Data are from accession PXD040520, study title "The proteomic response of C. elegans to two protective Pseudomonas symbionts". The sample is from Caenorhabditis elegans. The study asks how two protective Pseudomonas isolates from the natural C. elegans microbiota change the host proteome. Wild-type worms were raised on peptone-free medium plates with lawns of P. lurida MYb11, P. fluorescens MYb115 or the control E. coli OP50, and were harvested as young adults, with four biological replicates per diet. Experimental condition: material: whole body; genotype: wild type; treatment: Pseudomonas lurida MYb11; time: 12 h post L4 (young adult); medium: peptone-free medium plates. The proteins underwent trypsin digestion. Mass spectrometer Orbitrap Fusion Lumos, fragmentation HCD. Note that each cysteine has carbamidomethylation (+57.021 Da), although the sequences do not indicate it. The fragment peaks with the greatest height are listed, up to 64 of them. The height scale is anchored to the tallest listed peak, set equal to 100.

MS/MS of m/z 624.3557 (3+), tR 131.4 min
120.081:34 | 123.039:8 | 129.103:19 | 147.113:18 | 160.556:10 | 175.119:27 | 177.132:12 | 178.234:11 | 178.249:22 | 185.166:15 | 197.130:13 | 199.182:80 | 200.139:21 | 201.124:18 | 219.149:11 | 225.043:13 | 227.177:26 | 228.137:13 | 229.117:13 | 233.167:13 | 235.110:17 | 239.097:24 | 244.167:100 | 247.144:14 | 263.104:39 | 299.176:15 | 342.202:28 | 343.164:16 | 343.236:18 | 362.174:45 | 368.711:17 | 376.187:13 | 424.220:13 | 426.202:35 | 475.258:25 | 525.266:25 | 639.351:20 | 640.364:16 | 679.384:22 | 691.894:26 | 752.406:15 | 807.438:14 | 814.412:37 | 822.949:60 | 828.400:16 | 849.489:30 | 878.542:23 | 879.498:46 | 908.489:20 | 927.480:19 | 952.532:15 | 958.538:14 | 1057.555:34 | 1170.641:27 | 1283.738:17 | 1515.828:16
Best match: ILDFVIIDKNEVEVPK, 99%
Modifications: none; Elemental formula: C87H143N19O26; Calculated monoisotopic mass: 1870.0452 Da; Share of listed intensity explained: 48%; Source protein: Kinetochore-associated protein rod-1 (rod-1, Q20849); Neutral mass: 1870.045 Da; Residues the ladder does not order: D8-E13
Assigned peaks:
mz,ion
120.081,immonium F
129.103,y1-18
147.113,y1
199.182,a2
227.177,b2
244.167,y2
342.202,b3
343.164,NEV internal
343.236,y3
362.174,DFV internal
376.187,LDF internal
475.258,LDFV internal
691.894,y12^2
822.949,y14^2
879.498,y15^2
1057.555,y9
1170.641,y10
1283.738,y11